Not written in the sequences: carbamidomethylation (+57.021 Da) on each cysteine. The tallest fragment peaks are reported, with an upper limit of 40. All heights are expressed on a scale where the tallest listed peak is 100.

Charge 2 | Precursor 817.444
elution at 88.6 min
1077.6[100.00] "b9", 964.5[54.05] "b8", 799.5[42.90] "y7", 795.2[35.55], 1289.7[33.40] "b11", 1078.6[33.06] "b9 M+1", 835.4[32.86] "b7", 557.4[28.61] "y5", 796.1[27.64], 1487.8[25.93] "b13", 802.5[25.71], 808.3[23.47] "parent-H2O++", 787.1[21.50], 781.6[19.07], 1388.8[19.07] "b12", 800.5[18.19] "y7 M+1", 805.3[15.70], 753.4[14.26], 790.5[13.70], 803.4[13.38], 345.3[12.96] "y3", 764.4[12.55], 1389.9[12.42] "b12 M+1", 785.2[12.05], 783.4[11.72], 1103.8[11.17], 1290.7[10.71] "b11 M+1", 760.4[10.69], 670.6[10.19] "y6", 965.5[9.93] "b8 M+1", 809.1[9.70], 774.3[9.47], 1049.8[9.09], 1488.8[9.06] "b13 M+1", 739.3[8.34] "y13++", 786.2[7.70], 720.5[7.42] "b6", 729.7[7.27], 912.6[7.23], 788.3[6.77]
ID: RTYVSIDEIPDVVK [near certain, 99%]
Theoretical neutral mass: 1632.8723 Da
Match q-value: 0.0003
Protein: Penicillin-binding protein 1A/1B (ponA, P39793)
Position in protein: 95-108
Organism: Bacillus subtilis

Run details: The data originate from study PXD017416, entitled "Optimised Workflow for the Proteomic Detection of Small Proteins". This sample is of Bacillus subtilis subsp. subtilis str. 168 origin. Conditions of this sample: strain: 168 trp+; material: cells; extract: Lys-C digest; method: LTQ Orbitrap Elite, CID. The technique used to fragment the peptides was CID. Low-resolution MS/MS; allow 0.5 m/z on fragment masses.